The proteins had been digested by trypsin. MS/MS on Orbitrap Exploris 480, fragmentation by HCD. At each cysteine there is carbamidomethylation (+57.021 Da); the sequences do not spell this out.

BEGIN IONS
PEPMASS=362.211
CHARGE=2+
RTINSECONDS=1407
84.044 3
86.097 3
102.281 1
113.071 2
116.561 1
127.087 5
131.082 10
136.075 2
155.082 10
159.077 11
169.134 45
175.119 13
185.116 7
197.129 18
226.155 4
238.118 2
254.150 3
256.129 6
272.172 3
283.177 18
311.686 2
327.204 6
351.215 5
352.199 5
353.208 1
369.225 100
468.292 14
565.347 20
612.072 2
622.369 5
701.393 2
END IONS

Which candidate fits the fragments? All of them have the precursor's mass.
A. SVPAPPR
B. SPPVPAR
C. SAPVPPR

Answer: C
In terms of matched b and y ions, the counts are 3 for A, 1 for B and 8 for C.

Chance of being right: 0.99
Fragment matches: y1 175.12 | y2 272.17 | y3 369.23 | y4 468.29 | y5 565.35 | y5^2 283.18 | b2 159.08 | b3 256.13 | y3-H2O 351.22 | y3-NH3 352.20 | b3-H2O 238.12 | a2 131.08 | prec-H2O^2 353.21 | internal-PV-CO 169.13 | internal-PV 197.13